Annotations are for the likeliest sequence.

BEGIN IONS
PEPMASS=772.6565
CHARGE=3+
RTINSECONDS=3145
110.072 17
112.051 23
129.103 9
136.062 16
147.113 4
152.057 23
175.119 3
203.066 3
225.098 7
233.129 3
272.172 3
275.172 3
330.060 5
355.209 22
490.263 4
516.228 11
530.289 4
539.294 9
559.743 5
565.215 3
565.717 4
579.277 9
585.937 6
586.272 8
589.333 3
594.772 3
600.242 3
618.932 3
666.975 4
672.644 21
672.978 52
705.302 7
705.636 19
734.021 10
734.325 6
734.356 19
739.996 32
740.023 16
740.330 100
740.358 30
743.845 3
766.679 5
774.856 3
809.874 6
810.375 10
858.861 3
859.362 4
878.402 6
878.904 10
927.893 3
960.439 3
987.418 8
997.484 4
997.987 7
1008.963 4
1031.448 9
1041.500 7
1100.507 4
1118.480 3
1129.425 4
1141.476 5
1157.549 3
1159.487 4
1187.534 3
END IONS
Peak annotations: 175.119 -> y1 +R, 1100.507 -> y9, 1187.534 -> y10 +S, 1129.425 -> b12
Call: SSSSSSSSSSEESEAEPQQENR
Conf.: 0.35
Observed mass: 2314.948 Da

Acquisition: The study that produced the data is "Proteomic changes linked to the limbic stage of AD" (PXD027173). In terms of species, the sample is from Homo sapiens. Sample conditions: material: brain tissue, entorhinal cortex; clinical group: Alzheimer's disease (Braak stage III-IV); extract: Fe(III)-IMAC phosphopeptide enrichment. Proteins were proteolysed with trypsin. Which instrument and fragmentation? Q Exactive HF and HCD.